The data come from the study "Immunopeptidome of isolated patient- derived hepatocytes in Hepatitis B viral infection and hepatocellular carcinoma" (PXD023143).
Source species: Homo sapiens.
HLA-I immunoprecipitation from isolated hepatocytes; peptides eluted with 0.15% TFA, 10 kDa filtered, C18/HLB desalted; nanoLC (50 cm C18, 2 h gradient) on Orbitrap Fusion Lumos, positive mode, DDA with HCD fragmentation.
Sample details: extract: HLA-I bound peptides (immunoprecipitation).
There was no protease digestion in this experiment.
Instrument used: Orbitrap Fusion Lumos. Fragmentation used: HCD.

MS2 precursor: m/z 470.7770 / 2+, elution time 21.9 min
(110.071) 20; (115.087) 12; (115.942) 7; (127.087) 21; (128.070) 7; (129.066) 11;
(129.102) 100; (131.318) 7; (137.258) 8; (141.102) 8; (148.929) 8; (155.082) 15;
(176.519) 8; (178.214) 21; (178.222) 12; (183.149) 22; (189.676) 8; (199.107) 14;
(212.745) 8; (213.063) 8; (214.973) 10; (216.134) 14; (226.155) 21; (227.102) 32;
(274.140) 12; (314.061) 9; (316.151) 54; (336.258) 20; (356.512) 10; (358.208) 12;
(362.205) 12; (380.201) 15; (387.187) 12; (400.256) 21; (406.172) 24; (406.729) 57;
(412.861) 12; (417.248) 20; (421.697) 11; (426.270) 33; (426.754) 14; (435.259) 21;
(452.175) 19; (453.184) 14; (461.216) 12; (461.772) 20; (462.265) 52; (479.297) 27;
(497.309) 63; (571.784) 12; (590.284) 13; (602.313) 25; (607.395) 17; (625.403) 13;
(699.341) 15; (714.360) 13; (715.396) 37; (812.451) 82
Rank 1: KPLSKAPEA 99%
Error: +0.5 ppm
Cleavages seen: 6 of 8
Protein match: Neuron navigator 1 (NAV1, Q8NEY1)
Protein positions: 183-191
Neutral mass: 939.539 Da
Order not shown by the fragments: P7-A9
Fragment matches: 316.151 = y3 | 387.187 = y4 | 602.313 = y6 | 715.396 = y7 | 812.451 = y8 | 406.729 = y8 2+ | 226.155 = b2 | 426.270 = b4 | 625.403 = b6 | 607.395 = b6-H2O | 417.248 = b8-H2O 2+ | 461.772 = prec-H2O 2+ | 462.265 = prec-NH3 2+ | 400.256 = int. LSKA | 497.309 = int. PLSKA